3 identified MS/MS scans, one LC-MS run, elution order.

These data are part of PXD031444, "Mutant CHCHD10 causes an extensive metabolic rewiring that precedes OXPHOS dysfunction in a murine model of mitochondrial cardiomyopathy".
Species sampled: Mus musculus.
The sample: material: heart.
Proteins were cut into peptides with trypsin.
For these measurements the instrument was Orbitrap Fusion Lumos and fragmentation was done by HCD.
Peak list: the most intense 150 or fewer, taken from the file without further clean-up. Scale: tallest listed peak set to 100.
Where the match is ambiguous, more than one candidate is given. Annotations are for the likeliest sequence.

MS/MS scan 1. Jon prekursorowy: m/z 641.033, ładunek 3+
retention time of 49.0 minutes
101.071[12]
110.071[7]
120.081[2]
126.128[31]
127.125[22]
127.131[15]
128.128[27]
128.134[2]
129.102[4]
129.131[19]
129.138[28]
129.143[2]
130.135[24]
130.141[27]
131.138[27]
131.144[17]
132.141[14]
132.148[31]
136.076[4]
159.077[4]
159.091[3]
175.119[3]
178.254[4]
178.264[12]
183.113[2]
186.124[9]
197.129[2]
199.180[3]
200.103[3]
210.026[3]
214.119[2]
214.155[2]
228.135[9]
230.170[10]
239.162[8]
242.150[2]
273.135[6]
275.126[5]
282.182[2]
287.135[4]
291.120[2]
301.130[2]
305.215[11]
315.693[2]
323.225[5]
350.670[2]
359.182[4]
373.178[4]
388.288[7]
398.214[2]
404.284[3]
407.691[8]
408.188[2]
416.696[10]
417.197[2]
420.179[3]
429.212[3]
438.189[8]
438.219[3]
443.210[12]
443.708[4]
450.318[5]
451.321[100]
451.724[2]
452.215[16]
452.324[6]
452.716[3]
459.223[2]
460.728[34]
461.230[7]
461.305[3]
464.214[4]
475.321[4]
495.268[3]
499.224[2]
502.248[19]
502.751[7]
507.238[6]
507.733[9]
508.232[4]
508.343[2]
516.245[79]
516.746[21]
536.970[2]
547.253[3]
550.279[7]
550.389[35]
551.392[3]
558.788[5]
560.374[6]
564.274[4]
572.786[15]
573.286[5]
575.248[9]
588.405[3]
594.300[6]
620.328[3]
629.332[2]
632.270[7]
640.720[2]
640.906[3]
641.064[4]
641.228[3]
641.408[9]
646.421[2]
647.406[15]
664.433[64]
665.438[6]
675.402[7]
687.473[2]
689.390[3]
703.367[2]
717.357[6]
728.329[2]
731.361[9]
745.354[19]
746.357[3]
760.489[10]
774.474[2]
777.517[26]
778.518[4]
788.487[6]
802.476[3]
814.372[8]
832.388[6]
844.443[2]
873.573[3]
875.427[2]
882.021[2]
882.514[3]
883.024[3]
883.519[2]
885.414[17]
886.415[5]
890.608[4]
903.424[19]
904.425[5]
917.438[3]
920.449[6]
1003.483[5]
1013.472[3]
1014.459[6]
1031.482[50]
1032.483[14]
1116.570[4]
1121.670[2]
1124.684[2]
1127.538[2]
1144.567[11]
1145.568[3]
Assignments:
ion	m/z
imm(Q)	101.07
imm(H)	110.07
reporter ion	126.13
reporter ion	127.13
reporter ion	127.13
reporter ion	128.13
reporter ion	128.13
reporter ion	129.13
reporter ion	129.14
reporter ion	129.14
reporter ion	130.14
reporter ion	130.14
reporter ion	131.14
reporter ion	131.14
reporter ion	132.14
reporter ion	132.15
internal SA	159.08
imm(W)	159.09
internal NV-CO	186.12
internal AQ	200.10
internal NV	214.12
internal QI-CO	214.16
internal LN	228.14
internal QI	242.15
a2	273.14
internal HH	275.13
internal SAQ	287.14
b2	301.13
tag ion	305.22
b6^2+	373.18
b7-H2O^2+	407.69
b7-NH3^2+	408.19
b7^2+	416.70
b7^2+ 13C	417.20
b3-H2O	420.18
b3	438.19
b8-H2O^2+	443.21
b8-H2O^2+ 13C	443.71
y1	451.32
b8^2+	452.22
y1 13C	452.32
b8^2+ 13C	452.72
b9-H2O^2+	507.24
b9-NH3^2+	507.73
b9-NH3^2+ 13C	508.23
b9^2+	516.25
b9^2+ 13C	516.75
a4	547.25
y2	550.39
y2 13C	551.39
b10-NH3^2+	564.27
b10^2+	572.79
b10^2+ 13C	573.29
b4	575.25
b11-H2O^2+	620.33
b11^2+	629.33
b5	632.27
y3-H2O	646.42
y3-NH3	647.41
y3	664.43
y3 13C	665.44
a6	717.36
b6-NH3	728.33
b6	745.35
b6 13C	746.36
y4-NH3	760.49
y4	777.52
y4 13C	778.52
b7-H2O	814.37
b7	832.39
y5-NH3	873.57
a8	875.43
b8-H2O	885.41
b8-H2O 13C	886.42
y5	890.61
b8	903.42
b8 13C	904.43
a9	1003.48
b9-H2O	1013.47
b9-NH3	1014.46
b9	1031.48
b9 13C	1032.48
a10	1116.57
b10-NH3	1127.54
b10	1144.57
b10 13C	1145.57
Leading candidate: NWHHGLSAQILNVK(tmtpro), almost certain, 99%
Monoisotopic mass: 1920.0655 Da | Matched intensity: 79% | Bonds covered: 12 of 13 | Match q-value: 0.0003 | Protein match: Isoform 5 of LIM domain-binding protein 3 (Ldb3, Q9JKS4-5)

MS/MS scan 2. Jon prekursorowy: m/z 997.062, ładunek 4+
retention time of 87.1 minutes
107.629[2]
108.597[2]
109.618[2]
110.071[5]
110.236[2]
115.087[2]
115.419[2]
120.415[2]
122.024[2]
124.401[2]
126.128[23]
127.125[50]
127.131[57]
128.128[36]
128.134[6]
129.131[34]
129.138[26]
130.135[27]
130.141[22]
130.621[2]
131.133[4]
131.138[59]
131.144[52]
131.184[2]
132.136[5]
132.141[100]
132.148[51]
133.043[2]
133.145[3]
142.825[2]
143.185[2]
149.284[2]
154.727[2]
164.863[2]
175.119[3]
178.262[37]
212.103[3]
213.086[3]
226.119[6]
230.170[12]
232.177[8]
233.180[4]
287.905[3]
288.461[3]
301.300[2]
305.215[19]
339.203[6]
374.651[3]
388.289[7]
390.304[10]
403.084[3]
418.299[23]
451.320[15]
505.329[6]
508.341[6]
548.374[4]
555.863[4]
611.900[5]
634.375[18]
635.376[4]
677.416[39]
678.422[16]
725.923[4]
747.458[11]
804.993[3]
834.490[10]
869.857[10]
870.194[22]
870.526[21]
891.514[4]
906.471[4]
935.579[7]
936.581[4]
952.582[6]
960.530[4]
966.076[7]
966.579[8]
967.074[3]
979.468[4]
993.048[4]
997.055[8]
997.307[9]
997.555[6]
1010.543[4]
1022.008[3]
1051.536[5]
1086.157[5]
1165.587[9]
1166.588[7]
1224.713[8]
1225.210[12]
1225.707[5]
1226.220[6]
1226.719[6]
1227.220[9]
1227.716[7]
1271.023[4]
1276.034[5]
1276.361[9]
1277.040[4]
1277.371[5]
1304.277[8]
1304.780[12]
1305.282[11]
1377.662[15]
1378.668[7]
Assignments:
ion	m/z
reporter ion	126.13
reporter ion	127.13
reporter ion	127.13
reporter ion	128.13
reporter ion	128.13
reporter ion	129.13
reporter ion	129.14
reporter ion	130.14
reporter ion	130.14
reporter ion	131.13
reporter ion	131.14
reporter ion	131.14
reporter ion	132.14
reporter ion	132.14
reporter ion	132.15
imm(C(cam))	133.04
reporter ion	133.15
internal NP	212.10
internal PD	213.09
internal PQ	226.12
tag ion	305.22
internal PQI	339.20
a1	390.30
b1	418.30
y1	451.32
b2	505.33
y5^2+	611.90
b3	634.38
b3 13C	635.38
y3	677.42
y3 13C	678.42
b4	747.46
b5	834.49
y17^3+	869.86
y17^3+ 13C	870.19
y17^3+ 13C2	870.53
b6	891.51
b7	1051.54
b8	1165.59
b8 13C	1166.59
y17^2+	1304.28
y17^2+ 13C	1304.78
y17^2+ 13C2	1305.28
b10	1377.66
b10 13C	1378.67
Leading candidate: (tmtpro)-ISELSGC(cam)NPDPQIVPFRGDYLVLK(tmtpro)PEK(tmtpro) as its M+1 isotope, highly likely, 90%
Monoisotopic mass: 3983.2012 Da | Matched intensity: 74% | Bonds covered: 12 of 26 | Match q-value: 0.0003 | Protein match: L-2-hydroxyglutarate dehydrogenase, mitochondrial (L2hgdh, Q91YP0)

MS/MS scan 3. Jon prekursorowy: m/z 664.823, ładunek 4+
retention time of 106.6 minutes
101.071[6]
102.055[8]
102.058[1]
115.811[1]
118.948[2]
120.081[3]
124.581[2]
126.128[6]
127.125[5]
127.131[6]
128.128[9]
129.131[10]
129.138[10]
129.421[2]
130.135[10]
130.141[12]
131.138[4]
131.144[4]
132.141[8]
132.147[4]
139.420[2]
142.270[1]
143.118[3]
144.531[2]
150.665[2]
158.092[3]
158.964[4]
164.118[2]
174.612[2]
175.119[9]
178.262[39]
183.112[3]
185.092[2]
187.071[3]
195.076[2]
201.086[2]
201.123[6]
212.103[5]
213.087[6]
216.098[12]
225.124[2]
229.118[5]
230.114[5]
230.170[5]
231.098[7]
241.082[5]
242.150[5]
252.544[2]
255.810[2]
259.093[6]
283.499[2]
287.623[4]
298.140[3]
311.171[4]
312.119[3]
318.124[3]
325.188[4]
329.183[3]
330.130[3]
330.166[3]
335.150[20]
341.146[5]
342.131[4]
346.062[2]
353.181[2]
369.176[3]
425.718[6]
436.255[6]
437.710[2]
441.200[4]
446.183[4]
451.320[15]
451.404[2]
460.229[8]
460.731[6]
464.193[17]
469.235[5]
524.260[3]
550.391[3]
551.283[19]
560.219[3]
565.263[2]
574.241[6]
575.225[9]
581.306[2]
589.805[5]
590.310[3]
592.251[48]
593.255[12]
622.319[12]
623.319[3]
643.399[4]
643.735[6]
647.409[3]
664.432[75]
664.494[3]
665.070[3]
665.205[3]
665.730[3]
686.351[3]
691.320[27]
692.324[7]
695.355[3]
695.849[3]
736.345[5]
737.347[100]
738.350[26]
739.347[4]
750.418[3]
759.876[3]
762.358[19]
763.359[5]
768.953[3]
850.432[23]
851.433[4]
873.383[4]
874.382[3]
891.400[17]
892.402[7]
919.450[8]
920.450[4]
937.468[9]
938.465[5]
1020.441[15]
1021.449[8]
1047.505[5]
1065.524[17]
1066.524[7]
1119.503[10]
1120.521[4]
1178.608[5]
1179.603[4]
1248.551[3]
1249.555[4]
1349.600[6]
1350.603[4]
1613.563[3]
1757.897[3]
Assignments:
ion	m/z
imm(Q)	101.07
imm(E)	102.06
reporter ion	126.13
reporter ion	127.13
reporter ion	127.13
reporter ion	128.13
reporter ion	129.13
reporter ion	129.14
reporter ion	130.14
reporter ion	130.14
reporter ion	131.14
reporter ion	131.14
reporter ion	132.14
reporter ion	132.15
y1-NH3	158.09
y1	175.12
internal LS-H2O	183.11
internal DA	187.07
internal EA	201.09
internal LS	201.12
internal QT-H2O	212.10
internal TE-H2O	213.09
internal SQ	216.10
internal DL	229.12
internal QT	230.11
internal TE	231.10
internal EE-H2O	241.08
internal QL	242.15
internal EE	259.09
y4-H2O^2+	287.62
internal LSQ-H2O	311.17
internal EEA-H2O	312.12
y2-NH3	318.12
internal LSQ	329.18
internal EEA	330.13
internal TEV	330.17
y2	335.15
b1	436.26
y3-H2O	446.18
y3	464.19
b2	551.28
y4-H2O	574.24
y4-NH3	575.23
y4	592.25
y4 13C	593.26
b3	622.32
b3 13C	623.32
y5	691.32
y5 13C	692.32
b4	737.35
b4 13C	738.35
b4 13C2	739.35
y6	762.36
y6 13C	763.36
b5	850.43
b5 13C	851.43
y7-H2O	873.38
y7-H2O 13C	874.38
y7	891.40
y7 13C	892.40
b6-H2O	919.45
b6-H2O 13C	920.45
b6	937.47
b6 13C	938.47
y8	1020.44
y8 13C	1021.45
b7-H2O	1047.51
b7	1065.52
b7 13C	1066.52
y9	1119.50
b8	1178.61
b8 13C	1179.60
y10	1248.55
y10 13C	1249.56
y11	1349.60
y11 13C	1350.60
Leading candidate: (tmtpro)-MDADLSQLQTEVEEAVQEC(cam)R as its M+1 isotope, almost certain, 99%
Monoisotopic mass: 2654.2488 Da | Matched intensity: 70% | Bonds covered: 19 of 19 | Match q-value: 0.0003 | Protein match: Myosin-7 (Myh7, Q91Z83)